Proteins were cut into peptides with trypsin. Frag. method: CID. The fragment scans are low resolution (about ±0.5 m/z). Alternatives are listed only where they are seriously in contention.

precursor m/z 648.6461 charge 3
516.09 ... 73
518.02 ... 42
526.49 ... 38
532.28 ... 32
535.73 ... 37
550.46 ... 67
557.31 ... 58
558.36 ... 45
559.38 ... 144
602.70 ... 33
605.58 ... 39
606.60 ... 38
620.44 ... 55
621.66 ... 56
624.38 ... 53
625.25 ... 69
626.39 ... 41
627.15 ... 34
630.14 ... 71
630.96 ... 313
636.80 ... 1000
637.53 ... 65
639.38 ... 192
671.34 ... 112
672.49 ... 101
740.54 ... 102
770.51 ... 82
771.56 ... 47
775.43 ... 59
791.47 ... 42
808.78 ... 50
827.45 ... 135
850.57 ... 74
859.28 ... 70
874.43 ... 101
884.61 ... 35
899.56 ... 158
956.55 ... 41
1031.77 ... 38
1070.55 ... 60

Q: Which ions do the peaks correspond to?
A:
639.38	y5
740.54	y6 +T
827.45	y7 +S
956.55	y8 +E
1070.55	y9 +N
532.28	b5
775.43	b7 +DQ
874.43	b8 +V
559.38	b10++ +NE
899.56	b16++

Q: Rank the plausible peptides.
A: LLTGM[Oxidation]DQVNESTESYIK - high, 99%